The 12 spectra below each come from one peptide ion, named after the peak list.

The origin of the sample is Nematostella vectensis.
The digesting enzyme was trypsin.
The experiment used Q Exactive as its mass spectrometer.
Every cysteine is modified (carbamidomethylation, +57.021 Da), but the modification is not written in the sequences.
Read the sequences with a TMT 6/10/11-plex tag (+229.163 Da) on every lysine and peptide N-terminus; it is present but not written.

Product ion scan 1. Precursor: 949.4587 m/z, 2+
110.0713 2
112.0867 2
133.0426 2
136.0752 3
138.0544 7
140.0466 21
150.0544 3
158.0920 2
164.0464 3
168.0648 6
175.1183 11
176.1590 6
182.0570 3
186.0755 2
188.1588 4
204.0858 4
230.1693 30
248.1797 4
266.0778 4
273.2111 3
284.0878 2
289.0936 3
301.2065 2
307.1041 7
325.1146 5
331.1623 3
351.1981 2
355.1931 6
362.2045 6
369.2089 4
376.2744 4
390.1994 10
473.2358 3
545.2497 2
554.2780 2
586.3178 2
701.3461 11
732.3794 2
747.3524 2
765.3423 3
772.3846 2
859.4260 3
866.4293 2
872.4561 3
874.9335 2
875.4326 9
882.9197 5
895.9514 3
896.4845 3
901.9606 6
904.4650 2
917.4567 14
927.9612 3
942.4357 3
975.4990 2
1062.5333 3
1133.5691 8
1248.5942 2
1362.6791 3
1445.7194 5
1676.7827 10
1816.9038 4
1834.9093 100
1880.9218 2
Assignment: CM[+15.9949]LDASATAGLNCLR
Match confidence: highly likely, 90%
Modifications: oxidation on M2 | Chemical formula: C73[13C]4H133N22[15N]O26S3 | Bonds covered: 8 of 14 | Taxon: Nematostella vectensis | Measured neutral mass: 1896.903 Da | Residues whose order the peaks leave open: M2-L3, T8-A9, G10-L14
Assignments:
intact tag	230.1693
precursor-CH4SO²⁺	917.4567
y1	175.1183
b4-CH4SO	701.3461
b1	390.1994
y11	1133.5691
a1	362.2045
b2-CH4SO	473.2358
y10	1062.5333
b4	765.3423
imm(C(cam))	133.0426
b3-CH4SO	586.3178
y12	1248.5942
b5-CH4SO	772.3846
y9	975.4990
y1-NH3	158.0920
y6	732.3794
y4-NH3	545.2497
y8	904.4650
imm(R-NH3)	112.0867

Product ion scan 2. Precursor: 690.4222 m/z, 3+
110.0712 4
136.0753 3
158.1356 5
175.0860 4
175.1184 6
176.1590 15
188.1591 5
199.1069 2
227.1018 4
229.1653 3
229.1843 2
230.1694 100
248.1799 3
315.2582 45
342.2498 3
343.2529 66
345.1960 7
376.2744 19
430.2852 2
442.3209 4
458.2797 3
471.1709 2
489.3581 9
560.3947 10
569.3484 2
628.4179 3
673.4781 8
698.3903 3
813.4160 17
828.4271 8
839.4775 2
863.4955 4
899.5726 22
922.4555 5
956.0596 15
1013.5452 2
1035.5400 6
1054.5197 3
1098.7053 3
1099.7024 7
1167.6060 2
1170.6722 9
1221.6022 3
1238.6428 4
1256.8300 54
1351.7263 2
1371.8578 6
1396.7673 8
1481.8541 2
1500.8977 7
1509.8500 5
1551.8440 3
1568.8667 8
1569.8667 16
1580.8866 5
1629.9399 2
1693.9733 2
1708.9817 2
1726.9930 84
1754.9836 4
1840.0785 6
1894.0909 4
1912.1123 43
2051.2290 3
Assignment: IPEEDKPELALK
Match confidence: almost certain, 99%
Modifications: only the fixed ones | Chemical formula: C86[13C]12H164N17[15N]3O27 | Bonds covered: 10 of 11 | Taxon: Nematostella vectensis | Measured neutral mass: 2068.245 Da | Residues whose order the peaks leave open: P7-E8
Assignments:
intact tag	230.1694
y11	1726.9930
b1	343.2529
y7	1256.8300
a1	315.2582
y6	899.5726
y1	376.2744
b5	813.4160
y3	560.3947
y2	489.3581
b6	1170.6722
y4	673.4781
b8	1396.7673
internal-PEEDK	828.4271
y9	1500.8977
y8	1371.8578
b9	1509.8500
b10	1580.8866
internal-PE	227.1018
b4	698.3903
b11	1693.9733
b3	569.3484
internal-PEED	471.1709
y11-H2O	1708.9817
y10	1629.9399
internal-PE-CO	199.1069
a9	1481.8541

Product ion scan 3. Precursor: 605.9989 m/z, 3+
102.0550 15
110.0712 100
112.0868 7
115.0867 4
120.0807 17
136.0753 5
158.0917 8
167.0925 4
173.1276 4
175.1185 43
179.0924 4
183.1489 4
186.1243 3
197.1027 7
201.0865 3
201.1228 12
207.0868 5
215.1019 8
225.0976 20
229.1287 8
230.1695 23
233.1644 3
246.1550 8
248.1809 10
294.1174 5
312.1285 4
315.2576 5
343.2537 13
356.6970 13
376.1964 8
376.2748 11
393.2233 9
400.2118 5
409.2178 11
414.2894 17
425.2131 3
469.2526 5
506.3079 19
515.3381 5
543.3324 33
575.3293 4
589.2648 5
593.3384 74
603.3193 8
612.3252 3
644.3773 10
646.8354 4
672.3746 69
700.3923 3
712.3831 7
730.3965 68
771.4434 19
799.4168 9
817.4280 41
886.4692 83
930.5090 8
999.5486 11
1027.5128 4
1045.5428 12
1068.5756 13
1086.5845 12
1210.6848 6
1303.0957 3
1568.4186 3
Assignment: LAEEVDLSHSLFAR
Match confidence: almost certain, 99%
Modifications: only the fixed ones | Chemical formula: C78[13C]4H131N20[15N]O25 | Bonds covered: 13 of 13 | Taxon: Nematostella vectensis | Measured neutral mass: 1814.975 Da | Residues whose order the peaks leave open: none
Assignments:
imm(H)	110.0712
b6	886.4692
y5	593.3384
b4	672.3746
y6	730.3965
y1	175.1185
y7	817.4280
b3	543.3324
intact tag	230.1695
internal-SH	225.0976
b5	771.4434
y4	506.3079
imm(F)	120.0807
b2	414.2894
imm(E)	102.0550
y6-H2O²⁺	356.6970
b8-H2O	1068.5756
b1	343.2537
y9	1045.5428
internal-LS	201.1228
b8	1086.5845
b7	999.5486
y7²⁺	409.2178
a4	644.3773
y7-H2O	799.4168
y3	393.2233
y3-NH3	376.1964
y2-NH3	229.1287
y8	930.5090
y2	246.1550
y1-NH3	158.0917
b9-H2O²⁺	603.3193
internal-VD	215.1019
internal-SH-CO	197.1027
imm(R-NH3)	112.0868
b11²⁺	712.3831
a1	315.2576
internal-SH-H2O	207.0868
a3	515.3381
y7-H2O²⁺	400.2118
internal-SHS-H2O	294.1174
internal-SHS	312.1285
internal-LS-CO	173.1276
y5-H2O	575.3293
b10-H2O²⁺	646.8354
internal-LSHS	425.2131
b9²⁺	612.3252
internal-AE	201.0865

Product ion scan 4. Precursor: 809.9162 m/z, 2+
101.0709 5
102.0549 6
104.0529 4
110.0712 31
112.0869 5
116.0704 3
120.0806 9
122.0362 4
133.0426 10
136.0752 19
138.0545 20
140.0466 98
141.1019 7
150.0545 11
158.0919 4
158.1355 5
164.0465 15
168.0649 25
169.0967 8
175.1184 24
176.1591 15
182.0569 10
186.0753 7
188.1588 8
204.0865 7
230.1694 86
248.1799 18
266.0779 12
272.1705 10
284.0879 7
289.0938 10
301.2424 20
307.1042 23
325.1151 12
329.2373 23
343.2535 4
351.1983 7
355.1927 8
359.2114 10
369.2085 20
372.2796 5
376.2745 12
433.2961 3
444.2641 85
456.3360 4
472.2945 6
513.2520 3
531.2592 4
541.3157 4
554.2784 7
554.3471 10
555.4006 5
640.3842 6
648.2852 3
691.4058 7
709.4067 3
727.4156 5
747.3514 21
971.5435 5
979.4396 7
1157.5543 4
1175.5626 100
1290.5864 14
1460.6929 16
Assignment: VDPVSMICAGGQR
Match confidence: almost certain, 99%
Modifications: only the fixed ones | Chemical formula: C64[13C]4H116N19[15N]O21S2 | Bonds covered: 7 of 12 | Taxon: Nematostella vectensis | Measured neutral mass: 1617.818 Da | Residues whose order the peaks leave open: M6-I7, C8-Q12
Assignments:
y11	1175.5626
intact tag	230.1694
b2	444.2641
y1	175.1184
b1	329.2373
a1	301.2424
y12	1290.5864
internal-CAG	289.0938
imm(C(cam))	133.0426
y9	979.4396
b4	640.3842
b7	971.5435
imm(Q)	101.0709
b5	727.4156
imm(R-NH3)	112.0869
b3	541.3157
y1-NH3	158.0919
y11-H2O	1157.5543
imm(M)	104.0529
b5-H2O	709.4067
y6	648.2852

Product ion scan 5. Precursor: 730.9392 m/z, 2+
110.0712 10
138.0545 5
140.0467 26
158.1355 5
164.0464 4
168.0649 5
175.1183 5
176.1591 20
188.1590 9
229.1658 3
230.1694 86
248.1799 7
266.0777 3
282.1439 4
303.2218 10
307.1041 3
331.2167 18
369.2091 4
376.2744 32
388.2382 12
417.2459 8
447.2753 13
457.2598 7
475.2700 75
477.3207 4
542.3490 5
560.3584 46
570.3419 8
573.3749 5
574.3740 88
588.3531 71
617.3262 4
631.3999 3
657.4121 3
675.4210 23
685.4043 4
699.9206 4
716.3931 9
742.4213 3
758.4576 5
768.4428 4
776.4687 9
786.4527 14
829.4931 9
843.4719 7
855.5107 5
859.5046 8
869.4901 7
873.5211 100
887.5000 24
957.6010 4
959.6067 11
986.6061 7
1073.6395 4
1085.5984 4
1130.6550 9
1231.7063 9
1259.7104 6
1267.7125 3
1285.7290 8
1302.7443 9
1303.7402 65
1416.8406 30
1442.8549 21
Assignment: TGSLPTTPTK
Match confidence: almost certain, 99%
Modifications: only the fixed ones | Chemical formula: C59[13C]8H115N13[15N]2O20 | Bonds covered: 9 of 9 | Taxon: Nematostella vectensis | Measured neutral mass: 1459.864 Da | Residues whose order the peaks leave open: none
Assignments:
y6	873.5211
y3	574.3740
intact tag	230.1694
b3	475.2700
b4	588.3531
a4	560.3584
y1	376.2744
b7	887.5000
y4	675.4210
b1	331.2167
b6	786.4527
a3	447.2753
b2	388.2382
a1	303.2218
y9	1130.6550
y5	776.4687
b4-H2O	570.3419
a7	859.5046
b7-H2O	869.4901
y7	986.6061
b3-H2O	457.2598
y6-H2O	855.5107
y5-H2O	758.4576
y2	477.3207
y8	1073.6395
b6-H2O	768.4428
b9	1085.5984
b5	685.4043
y4-H2O	657.4121

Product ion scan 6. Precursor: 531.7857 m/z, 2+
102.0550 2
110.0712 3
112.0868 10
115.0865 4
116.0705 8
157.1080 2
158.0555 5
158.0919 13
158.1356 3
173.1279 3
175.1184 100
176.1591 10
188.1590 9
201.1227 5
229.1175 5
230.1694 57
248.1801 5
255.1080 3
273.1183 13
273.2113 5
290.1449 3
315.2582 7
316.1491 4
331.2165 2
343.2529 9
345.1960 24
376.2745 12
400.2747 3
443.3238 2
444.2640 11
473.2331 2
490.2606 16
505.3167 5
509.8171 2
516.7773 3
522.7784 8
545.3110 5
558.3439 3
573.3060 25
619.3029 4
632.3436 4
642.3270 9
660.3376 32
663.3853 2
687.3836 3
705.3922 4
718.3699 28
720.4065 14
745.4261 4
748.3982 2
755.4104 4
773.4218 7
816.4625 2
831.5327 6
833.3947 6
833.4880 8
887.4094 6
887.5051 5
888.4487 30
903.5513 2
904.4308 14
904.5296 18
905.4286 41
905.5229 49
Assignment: DVESLDR
Match confidence: almost certain, 99%
Modifications: only the fixed ones | Chemical formula: C41[13C]4H76N11[15N]O17 | Bonds covered: 6 of 6 | Taxon: Nematostella vectensis | Measured neutral mass: 1061.557 Da | Residues whose order the peaks leave open: none
Assignments:
y1	175.1184
intact tag	230.1694
b4	660.3376
b6	888.4487
y6	718.3699
b3	573.3060
b1	345.1960
y4	490.2606
y1-NH3	158.0919
y2-NH3	273.1183
b2	444.2640
imm(R-NH3)	112.0868
b4-H2O	642.3270
precursor-H2O²⁺	522.7784
b5	773.4218
internal-SL	201.1227
a3	545.3110
internal-VE	229.1175
a4	632.3436
y5	619.3029
internal-VES	316.1491
a5	745.4261
b5-H2O	755.4104
internal-SL-CO	173.1279
y2	290.1449
y4-NH3	473.2331
y1-H2O	157.1080
imm(E)	102.0550

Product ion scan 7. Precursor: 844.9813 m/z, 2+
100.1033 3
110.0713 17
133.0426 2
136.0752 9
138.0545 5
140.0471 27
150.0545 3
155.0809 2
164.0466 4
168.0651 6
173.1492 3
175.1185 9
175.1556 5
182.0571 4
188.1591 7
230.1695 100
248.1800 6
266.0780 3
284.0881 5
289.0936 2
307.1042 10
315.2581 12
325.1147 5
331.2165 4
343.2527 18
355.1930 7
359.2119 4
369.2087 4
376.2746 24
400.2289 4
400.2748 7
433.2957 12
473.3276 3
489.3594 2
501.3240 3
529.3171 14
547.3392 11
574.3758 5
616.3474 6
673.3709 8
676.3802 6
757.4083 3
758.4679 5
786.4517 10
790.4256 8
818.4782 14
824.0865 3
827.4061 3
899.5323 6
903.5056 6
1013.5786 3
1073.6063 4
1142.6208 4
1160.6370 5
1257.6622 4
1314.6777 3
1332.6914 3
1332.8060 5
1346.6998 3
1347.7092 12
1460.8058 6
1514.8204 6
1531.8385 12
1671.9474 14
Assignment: LGESGLLNENGK
Match confidence: almost certain, 99%
Modifications: only the fixed ones | Chemical formula: C67[13C]8H127N17[15N]2O24 | Bonds covered: 11 of 11 | Taxon: Nematostella vectensis | Measured neutral mass: 1687.948 Da | Residues whose order the peaks leave open: none
Assignments:
intact tag	230.1695
y1	376.2746
b1	343.2527
b3	529.3171
a1	315.2581
y2	433.2957
y3	547.3392
b6	786.4517
y5	790.4256
b5	673.3709
b2	400.2748
y6	903.5056
b4	616.3474
b7	899.5323
y4	676.3802
y9	1160.6370
b9	1142.6208
y8	1073.6063
y11	1346.6998
a3	501.3240
b8	1013.5786

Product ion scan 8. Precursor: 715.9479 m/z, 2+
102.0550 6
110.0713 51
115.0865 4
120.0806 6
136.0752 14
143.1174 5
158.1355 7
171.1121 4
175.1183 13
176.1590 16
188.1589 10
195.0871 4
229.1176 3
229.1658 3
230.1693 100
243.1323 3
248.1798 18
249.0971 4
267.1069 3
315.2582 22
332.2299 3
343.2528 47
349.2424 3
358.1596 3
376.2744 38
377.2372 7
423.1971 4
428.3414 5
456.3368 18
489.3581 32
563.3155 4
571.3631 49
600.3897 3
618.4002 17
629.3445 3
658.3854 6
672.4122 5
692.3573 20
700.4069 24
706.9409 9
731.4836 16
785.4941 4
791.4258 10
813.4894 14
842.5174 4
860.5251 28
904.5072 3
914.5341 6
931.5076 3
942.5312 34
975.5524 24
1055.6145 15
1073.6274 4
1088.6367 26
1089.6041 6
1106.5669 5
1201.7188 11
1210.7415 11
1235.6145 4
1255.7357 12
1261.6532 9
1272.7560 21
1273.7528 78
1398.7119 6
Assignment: LIDELELK
Match confidence: almost certain, 99%
Modifications: only the fixed ones | Chemical formula: C60[13C]8H117N11[15N]2O19 | Bonds covered: 7 of 7 | Taxon: Nematostella vectensis | Measured neutral mass: 1429.881 Da | Residues whose order the peaks leave open: none
Assignments:
intact tag	230.1693
b3	571.3631
b1	343.2528
y1	376.2744
b6	942.5312
y2	489.3581
y5	860.5251
y7	1088.6367
y6	975.5524
b4	700.4069
a1	315.2582
b2	456.3368
y3	618.4002
y4	731.4836
b7	1055.6145
b5	813.4894
precursor-H2O²⁺	706.9409
imm(E)	102.0550
a6	914.5341
a2	428.3414
a4	672.4122
y5-H2O	842.5174
a5	785.4941
internal-IDE	358.1596
internal-EL	243.1323
y3-H2O	600.3897
internal-ID	229.1176

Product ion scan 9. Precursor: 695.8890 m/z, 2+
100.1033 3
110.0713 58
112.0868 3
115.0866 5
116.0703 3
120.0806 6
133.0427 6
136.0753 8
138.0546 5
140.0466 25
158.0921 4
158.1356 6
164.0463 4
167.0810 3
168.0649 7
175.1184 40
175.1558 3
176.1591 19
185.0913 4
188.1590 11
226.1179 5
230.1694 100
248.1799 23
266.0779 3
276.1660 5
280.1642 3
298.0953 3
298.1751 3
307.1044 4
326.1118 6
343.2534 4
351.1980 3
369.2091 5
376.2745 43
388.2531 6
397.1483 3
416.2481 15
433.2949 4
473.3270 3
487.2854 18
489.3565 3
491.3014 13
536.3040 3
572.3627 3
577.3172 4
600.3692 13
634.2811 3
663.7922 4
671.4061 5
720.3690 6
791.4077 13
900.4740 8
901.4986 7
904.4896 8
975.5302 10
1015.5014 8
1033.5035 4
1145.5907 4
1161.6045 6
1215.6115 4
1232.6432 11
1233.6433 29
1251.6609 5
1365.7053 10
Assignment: WAIANDDK
Match confidence: almost certain, 99%
Modifications: only the fixed ones | Chemical formula: C57[13C]8H101N13[15N]2O18 | Bonds covered: 6 of 7 | Taxon: Nematostella vectensis | Measured neutral mass: 1389.763 Da | Residues whose order the peaks leave open: N5-D6
Assignments:
intact tag	230.1694
y1	376.2745
b2	487.2854
b1	416.2481
b3	600.3692
y2	491.3014
y5	791.4077
y7	975.5302
b7	1015.5014
b6	900.4740
y6	904.4896
y4	720.3690
a1	388.2531
b4	671.4061

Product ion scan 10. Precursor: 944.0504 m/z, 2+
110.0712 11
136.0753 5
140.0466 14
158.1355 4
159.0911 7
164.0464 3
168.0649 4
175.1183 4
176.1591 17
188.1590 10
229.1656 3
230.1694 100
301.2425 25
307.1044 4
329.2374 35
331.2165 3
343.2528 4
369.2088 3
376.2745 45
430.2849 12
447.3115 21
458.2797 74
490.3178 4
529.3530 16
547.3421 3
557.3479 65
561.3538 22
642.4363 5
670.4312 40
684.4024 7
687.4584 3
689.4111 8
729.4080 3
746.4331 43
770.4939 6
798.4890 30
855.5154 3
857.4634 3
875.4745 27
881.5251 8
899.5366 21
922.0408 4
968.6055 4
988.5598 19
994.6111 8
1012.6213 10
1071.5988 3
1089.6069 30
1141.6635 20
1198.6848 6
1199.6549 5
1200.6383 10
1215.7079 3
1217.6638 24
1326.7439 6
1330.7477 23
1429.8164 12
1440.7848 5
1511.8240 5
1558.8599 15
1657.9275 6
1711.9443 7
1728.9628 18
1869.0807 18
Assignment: VEVIQTLEGQNAK
Match confidence: almost certain, 99%
Modifications: only the fixed ones | Chemical formula: C77[13C]8H145N19[15N]2O26 | Bonds covered: 12 of 12 | Taxon: Nematostella vectensis | Measured neutral mass: 1886.086 Da | Residues whose order the peaks leave open: none
Assignments:
intact tag	230.1694
b2	458.2797
b3	557.3479
y1	376.2745
y5	746.4331
b4	670.4312
b1	329.2374
y8	1089.6069
b5	798.4890
y6	875.4745
a1	301.2425
y9	1217.6638
y10	1330.7477
y3	561.3538
b6	899.5366
y2	447.3115
b8	1141.6635
y7	988.5598
a3	529.3530
y12	1558.8599
y11	1429.8164
a2	430.2849
b7	1012.6213
y9-NH3	1200.6383
y4	689.4111
b7-H2O	994.6111
b6-H2O	881.5251
b10	1326.7439
b9	1198.6848
a5	770.4939
a4	642.4363
b11	1440.7848
y9-H2O	1199.6549
b12	1511.8240
y6-H2O	857.4634
y5-NH3	729.4080
y8-H2O	1071.5988

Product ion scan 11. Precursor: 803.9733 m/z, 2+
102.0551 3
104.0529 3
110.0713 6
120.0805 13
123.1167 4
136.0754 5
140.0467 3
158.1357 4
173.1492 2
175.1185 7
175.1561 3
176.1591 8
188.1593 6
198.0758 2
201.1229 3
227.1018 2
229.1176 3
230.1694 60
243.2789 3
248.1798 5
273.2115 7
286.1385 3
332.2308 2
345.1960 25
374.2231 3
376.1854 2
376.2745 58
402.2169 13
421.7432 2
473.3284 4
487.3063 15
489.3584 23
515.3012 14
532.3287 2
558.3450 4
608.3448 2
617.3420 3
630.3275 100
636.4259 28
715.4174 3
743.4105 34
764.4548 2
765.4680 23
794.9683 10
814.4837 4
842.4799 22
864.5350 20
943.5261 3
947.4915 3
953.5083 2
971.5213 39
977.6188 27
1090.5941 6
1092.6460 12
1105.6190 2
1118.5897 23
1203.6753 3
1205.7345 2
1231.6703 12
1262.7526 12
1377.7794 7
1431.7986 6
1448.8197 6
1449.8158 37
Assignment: DGLDIVEFIK
Match confidence: almost certain, 99%
Modifications: only the fixed ones | Chemical formula: C69[13C]8H125N13[15N]2O21 | Bonds covered: 9 of 9 | Taxon: Nematostella vectensis | Measured neutral mass: 1605.932 Da | Residues whose order the peaks leave open: none
Assignments:
b4	630.3275
intact tag	230.1694
y1	376.2745
b7	971.5213
b5	743.4105
y3	636.4259
y6	977.6188
b1	345.1960
y2	489.3584
y4	765.4680
b8	1118.5897
b6	842.4799
y5	864.5350
a3	487.3063
b3	515.3012
imm(F)	120.0805
b2	402.2169
y7	1092.6460
y9	1262.7526
b9	1231.6703
precursor-H2O²⁺	794.9683
a8	1090.5941
a6	814.4837
a5	715.4174
internal-LD	229.1176
a7	943.5261
a2	374.2231
internal-LD-CO	201.1229
imm(E)	102.0551
internal-GLD	286.1385
a9	1203.6753
internal-VEF	376.1854
b7-H2O	953.5083
y8	1205.7345

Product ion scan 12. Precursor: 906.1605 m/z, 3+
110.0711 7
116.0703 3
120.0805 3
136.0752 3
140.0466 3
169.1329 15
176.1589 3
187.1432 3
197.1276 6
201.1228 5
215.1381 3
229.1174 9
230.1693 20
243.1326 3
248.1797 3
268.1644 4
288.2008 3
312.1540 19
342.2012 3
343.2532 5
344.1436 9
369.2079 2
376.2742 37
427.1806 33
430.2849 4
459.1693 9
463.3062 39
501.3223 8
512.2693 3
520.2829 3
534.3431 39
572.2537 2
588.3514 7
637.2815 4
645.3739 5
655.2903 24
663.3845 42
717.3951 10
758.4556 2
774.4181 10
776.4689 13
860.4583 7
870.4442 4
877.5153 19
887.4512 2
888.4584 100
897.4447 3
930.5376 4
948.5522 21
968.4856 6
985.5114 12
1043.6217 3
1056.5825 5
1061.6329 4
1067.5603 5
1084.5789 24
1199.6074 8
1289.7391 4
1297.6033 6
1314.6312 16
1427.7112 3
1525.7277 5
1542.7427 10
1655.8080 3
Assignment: LSASEGNPVDDIDLIATLEASK
Match confidence: almost certain, 99%
Modifications: only the fixed ones | Chemical formula: C112[13C]8H200N26[15N]2O42 | Bonds covered: 21 of 21 | Measured neutral mass: 2715.460 Da | Residues whose order the peaks leave open: none
Assignments:
b7	888.4584
y4	663.3845
y2	463.3062
y3	534.3431
y1	376.2742
internal-PVDD	427.1806
b9	1084.5789
internal-PVDDID	655.2903
y7	948.5522
intact tag	230.1693
internal-PVD	312.1540
y6	877.5153
b11	1314.6312
internal-PV-CO	169.1329
y5	776.4689
b8	985.5114
b5	717.3951
b13	1542.7427
b6	774.4181
internal-DDID	459.1693
internal-DI	229.1174
internal-DDI	344.1436
b3	501.3223
b10	1199.6074
a7	860.4583
b4	588.3514
internal-PV	197.1276
b8-NH3	968.4856
b11-NH3	1297.6033
internal-DI-CO	201.1228
b1	343.2532
b9-NH3	1067.5603
a9	1056.5825
y10²⁺	645.3739
b13-NH3	1525.7277
y7-H2O	930.5376
b7-H2O	870.4442
y8	1061.6329
y10	1289.7391
b2	430.2849
internal-TL-CO	187.1432
internal-TL	215.1381
internal-LE	243.1326
y8-H2O	1043.6217
internal-IDL	342.2012
b12	1427.7112
y5-H2O	758.4556